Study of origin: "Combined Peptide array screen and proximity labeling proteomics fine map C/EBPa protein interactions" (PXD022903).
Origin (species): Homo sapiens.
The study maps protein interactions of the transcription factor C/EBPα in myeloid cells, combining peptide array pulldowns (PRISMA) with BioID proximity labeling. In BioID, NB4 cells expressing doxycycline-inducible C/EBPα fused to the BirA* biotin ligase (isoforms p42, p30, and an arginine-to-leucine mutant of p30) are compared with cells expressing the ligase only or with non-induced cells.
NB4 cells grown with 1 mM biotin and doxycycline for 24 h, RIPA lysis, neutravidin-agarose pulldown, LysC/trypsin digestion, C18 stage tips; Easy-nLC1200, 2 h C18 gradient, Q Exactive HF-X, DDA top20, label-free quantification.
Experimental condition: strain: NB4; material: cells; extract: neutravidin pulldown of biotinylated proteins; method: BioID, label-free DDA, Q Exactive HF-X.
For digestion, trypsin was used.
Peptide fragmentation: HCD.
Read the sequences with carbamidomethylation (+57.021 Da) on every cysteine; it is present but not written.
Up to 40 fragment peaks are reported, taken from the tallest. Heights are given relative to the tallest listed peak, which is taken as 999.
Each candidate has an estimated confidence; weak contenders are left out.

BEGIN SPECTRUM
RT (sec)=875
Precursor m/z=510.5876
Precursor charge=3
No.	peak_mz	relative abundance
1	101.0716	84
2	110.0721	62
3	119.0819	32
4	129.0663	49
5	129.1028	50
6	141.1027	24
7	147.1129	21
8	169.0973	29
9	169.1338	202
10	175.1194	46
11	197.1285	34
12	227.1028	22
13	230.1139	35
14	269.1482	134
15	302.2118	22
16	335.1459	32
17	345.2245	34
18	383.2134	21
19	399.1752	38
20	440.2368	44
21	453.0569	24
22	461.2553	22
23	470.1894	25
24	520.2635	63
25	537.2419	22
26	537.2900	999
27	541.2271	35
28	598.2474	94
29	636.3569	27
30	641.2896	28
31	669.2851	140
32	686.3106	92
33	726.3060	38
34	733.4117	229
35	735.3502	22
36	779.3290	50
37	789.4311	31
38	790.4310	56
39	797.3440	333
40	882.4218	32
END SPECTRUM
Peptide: APEGGEGAQPVPGHAR - 98%
PTMs: none | Formula: C64H100N22O22 | Calculated monoisotopic mass: 1528.7383 Da | Intensity explained: 82% | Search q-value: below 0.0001 | Protein match: BCL-6 corepressor (BCOR, Q6W2J9) | Protein positions: 396-411 | Species: Homo sapiens | Residues whose order the peaks leave open: A1-P2, E3-E6, H14-A15
Peak labels: imm Q at 101.0716 | imm H at 110.0721 | int GA at 129.0663 | a2 at 141.1027 | b2 at 169.0973 | int PV-CO at 169.1338 | y1 at 175.1194 | int PV at 197.1285 | int PE at 227.1028 | y5++ at 269.1482 | y3 at 383.2134 | y4 at 440.2368 | int PEGGE at 470.1894 | y5-NH3 at 520.2635 | y5 at 537.2900 | b6 at 541.2271 | b7 at 598.2474 | y6 at 636.3569 | a8 at 641.2896 | b8 at 669.2851 | y7 at 733.4117 | b9-H2O at 779.3290 | b9 at 797.3440